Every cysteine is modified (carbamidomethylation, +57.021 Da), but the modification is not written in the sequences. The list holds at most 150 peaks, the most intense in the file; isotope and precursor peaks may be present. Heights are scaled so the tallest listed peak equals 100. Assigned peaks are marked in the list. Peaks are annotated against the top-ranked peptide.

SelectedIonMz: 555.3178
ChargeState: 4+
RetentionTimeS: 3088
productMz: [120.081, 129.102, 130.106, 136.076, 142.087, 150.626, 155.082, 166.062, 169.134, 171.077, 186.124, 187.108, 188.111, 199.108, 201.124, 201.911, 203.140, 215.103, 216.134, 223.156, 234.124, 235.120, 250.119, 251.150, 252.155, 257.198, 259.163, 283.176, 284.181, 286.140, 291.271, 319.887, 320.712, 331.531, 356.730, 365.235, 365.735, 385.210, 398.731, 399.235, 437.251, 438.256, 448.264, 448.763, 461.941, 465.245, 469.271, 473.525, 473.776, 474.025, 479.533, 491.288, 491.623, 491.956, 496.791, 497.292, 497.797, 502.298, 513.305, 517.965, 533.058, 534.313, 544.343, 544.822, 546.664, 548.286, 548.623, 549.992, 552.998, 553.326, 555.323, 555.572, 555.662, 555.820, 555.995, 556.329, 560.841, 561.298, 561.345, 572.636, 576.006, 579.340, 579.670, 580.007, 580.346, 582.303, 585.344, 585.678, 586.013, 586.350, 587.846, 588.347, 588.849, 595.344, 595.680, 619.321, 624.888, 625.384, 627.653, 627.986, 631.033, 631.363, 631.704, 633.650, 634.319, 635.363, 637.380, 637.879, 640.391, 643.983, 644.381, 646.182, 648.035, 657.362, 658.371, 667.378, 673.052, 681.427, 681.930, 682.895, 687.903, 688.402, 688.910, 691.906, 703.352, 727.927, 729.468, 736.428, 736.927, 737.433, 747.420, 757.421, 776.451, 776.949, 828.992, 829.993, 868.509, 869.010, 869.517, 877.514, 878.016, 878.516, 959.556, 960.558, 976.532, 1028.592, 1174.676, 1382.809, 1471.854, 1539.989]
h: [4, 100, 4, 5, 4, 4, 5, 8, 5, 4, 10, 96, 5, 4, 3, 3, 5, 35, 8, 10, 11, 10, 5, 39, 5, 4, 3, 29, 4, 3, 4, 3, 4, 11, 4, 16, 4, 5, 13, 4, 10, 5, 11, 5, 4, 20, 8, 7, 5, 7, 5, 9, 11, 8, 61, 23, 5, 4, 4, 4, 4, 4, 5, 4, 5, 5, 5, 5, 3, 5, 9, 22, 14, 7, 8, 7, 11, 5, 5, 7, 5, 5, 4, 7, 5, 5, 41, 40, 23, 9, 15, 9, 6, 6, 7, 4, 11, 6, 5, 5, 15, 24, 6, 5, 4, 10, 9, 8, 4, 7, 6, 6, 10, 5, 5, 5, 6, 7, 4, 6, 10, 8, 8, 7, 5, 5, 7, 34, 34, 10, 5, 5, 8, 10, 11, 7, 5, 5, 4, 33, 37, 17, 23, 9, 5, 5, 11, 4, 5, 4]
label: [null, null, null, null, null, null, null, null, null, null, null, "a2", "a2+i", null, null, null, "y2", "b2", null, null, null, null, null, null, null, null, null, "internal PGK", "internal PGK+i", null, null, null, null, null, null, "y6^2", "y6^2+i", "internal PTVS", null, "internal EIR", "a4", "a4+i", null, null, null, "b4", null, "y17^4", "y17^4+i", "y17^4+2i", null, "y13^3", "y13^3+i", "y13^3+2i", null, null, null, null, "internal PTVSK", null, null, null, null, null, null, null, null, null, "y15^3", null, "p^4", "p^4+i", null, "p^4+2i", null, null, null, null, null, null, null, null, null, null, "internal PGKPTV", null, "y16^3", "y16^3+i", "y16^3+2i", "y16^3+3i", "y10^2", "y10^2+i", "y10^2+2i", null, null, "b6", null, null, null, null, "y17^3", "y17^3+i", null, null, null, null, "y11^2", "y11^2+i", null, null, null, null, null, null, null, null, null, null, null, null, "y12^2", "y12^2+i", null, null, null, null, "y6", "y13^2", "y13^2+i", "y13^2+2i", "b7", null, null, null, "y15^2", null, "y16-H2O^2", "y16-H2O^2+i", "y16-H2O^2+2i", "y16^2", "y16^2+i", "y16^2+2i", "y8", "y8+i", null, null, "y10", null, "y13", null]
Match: DVLHPGKPTVSKTEIREKLA (0.99)
Calculated monoisotopic mass: 2217.2481 Da
Precursor error: -2.7 ppm
Bond coverage: 12 of 19
Taxon: Trichoplusia ni
Precursor neutral mass: 2217.242 Da
Specificity: one end was not made by the enzyme
Order taken from the database: D1-V2, S11-K12, T13-E14, I15-K18, L19-A20

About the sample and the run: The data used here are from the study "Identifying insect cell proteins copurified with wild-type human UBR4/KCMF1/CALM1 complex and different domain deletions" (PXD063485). Species: Trichoplusia ni. Sample conditions: strain: High Five cells; material: purified recombinant human UBR4/KCMF1/CALM1 complex with copurified insect proteins; extract: HisTrap affinity and size-exclusion purification. The protease used was Asp-N. Instrument used: Orbitrap Exploris 480. Fragmentation used: HCD.